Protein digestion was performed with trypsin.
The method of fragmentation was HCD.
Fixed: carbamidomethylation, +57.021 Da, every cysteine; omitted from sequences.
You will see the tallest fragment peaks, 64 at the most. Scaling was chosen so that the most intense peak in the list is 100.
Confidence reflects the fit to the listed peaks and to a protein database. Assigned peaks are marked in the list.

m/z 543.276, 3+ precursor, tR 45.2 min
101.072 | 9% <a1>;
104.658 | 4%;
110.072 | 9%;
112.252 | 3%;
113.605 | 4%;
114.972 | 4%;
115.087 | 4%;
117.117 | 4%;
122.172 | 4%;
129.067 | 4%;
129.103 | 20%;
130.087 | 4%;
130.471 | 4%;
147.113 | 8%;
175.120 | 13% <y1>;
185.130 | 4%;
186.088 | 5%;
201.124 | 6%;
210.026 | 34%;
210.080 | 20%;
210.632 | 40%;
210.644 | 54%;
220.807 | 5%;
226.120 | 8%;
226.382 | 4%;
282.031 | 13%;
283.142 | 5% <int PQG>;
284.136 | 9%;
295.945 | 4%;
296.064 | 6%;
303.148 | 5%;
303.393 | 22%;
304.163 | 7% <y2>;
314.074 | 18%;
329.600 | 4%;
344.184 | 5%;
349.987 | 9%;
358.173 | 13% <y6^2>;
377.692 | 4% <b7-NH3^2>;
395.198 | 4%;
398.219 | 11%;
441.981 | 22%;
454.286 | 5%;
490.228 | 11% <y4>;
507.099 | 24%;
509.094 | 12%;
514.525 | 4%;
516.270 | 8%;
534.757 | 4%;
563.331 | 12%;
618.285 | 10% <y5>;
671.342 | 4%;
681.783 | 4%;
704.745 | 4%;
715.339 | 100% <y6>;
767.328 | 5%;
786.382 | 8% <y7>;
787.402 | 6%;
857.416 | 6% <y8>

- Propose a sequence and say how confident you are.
  QKELSGQAAPQGEER
ID confidence: 99%

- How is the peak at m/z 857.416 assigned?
  The m/z 857.416 peak is y8, meaning the last 8 residues (AAPQGEER), charge 1+.

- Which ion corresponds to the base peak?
  The m/z 715.339 peak is y6, meaning the last 6 residues (PQGEER), charge 1+.

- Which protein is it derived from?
  Synaptic plasticity regulator PANTS (Dmel\CG15908, Q4QPU3), residues 136 to 150.

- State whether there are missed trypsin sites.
  The chain stayed uncut after K2, which makes 1.